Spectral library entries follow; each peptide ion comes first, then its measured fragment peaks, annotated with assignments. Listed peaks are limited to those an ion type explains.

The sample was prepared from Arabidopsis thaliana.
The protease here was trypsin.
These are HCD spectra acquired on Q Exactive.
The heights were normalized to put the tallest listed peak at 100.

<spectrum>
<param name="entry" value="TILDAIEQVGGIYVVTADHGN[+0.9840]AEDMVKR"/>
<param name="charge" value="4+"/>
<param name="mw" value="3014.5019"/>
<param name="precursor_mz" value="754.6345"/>
<masses>215.140 300.155 496.274 514.285 533.323 579.274 722.833 772.360 821.893 848.428 903.425 963.459 1016.998 1020.488 1066.522 1157.537 1272.579 1444.658</masses>
<heights>49 38 32 26 24 26 55 85 50 79 85 28 100 46 29 34 28 33</heights>
<annotation>"b_2" "int(LDA)" "b_5-H2O" "b_5" "y_4" "y_10^2+" "y_13^2+" "y_14^2+" "y_15^2+" "y_7" "y_16^2+" "y_8" "y_19^2+" "y_9" "y_20^2+" "y_10" "y_11" "y_13"</annotation>
</spectrum>
Estimated confidence: 99%

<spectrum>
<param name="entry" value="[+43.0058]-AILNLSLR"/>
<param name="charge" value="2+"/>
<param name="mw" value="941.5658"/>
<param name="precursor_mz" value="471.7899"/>
<masses>86.097 115.050 175.120 200.139 228.134 341.216 375.236 488.319 602.361 715.446</masses>
<heights>100 8 10 8 32 7 10 13 33 32</heights>
<annotation>"Imm-L/I" "b_1" "y_1" "a_2" "b_2" "b_3" "y_3" "y_4" "y_5" "y_6"</annotation>
</spectrum>
Estimated confidence: 85%

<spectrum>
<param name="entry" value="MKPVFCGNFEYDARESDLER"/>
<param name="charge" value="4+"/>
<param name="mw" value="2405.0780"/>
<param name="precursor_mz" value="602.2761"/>
<masses>169.134 175.119 197.129 417.246 488.247 545.760 618.271 619.306 627.292 682.807 691.814 748.349 765.345 842.368 850.882 877.405 893.871 902.382 975.915</masses>
<heights>23 24 17 37 100 26 8 17 83 15 47 14 33 8 10 12 8 11 15</heights>
<annotation>"int(PV-CO)" "y_1" "int(PV)" "y_3" "y_8^2+" "y_9^2+" "int(PVFCGN)" "y_5" "y_10^2+" "y_11-H2O^2+" "y_11^2+" "y_6" "y_12^2+" "y_14-NH3^2+" "y_14^2+" "b_8" "y_15-NH3^2+" "y_15^2+" "y_16^2+"</annotation>
</spectrum>
Estimated confidence: 99%